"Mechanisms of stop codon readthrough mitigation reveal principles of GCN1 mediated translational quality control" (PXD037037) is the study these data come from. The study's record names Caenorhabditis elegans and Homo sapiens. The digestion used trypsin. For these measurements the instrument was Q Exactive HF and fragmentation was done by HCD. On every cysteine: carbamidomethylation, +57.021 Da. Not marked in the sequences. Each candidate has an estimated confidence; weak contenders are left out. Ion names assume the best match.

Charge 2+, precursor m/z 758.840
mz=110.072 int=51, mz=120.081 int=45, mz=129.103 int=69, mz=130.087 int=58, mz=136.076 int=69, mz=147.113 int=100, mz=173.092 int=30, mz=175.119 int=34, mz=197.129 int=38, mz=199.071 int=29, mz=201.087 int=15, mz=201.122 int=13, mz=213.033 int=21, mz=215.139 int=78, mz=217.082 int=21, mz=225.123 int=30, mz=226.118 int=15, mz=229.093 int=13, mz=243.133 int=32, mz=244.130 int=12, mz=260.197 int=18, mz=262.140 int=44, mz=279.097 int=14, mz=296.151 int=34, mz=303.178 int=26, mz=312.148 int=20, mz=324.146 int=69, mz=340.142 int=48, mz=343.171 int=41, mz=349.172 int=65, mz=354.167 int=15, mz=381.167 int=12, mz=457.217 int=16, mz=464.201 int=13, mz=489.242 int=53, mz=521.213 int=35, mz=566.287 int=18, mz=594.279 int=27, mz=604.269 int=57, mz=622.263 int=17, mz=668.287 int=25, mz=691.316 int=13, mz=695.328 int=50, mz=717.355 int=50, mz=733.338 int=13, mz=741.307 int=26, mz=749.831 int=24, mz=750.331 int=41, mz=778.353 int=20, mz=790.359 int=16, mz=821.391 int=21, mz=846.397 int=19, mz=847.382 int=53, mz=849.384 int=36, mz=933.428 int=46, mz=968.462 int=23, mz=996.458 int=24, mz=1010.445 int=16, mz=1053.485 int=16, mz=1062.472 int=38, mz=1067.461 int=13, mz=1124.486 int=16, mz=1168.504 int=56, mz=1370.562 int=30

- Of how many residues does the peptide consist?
  14 residues long.

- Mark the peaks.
  147.113 y1
262.140 y2
349.172 y3
464.201 y4
521.213 y5
668.287 y6
343.171 b3
457.217 b4
691.316 b6
778.353 b7
849.384 b8
996.458 b9
1053.485 b10
1168.504 b11
1370.562 b13
129.103 y1-H2O
130.087 y1-NH3
244.130 y2-H2O
381.167 b7-NH3(2+)
821.391 a8
968.462 a9
749.831 precursor-H2O(2+)
750.331 precursor-NH3(2+)
120.081 Imm-F

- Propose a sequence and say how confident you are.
  RADNSFSAFGDSDK
ID confidence: 99%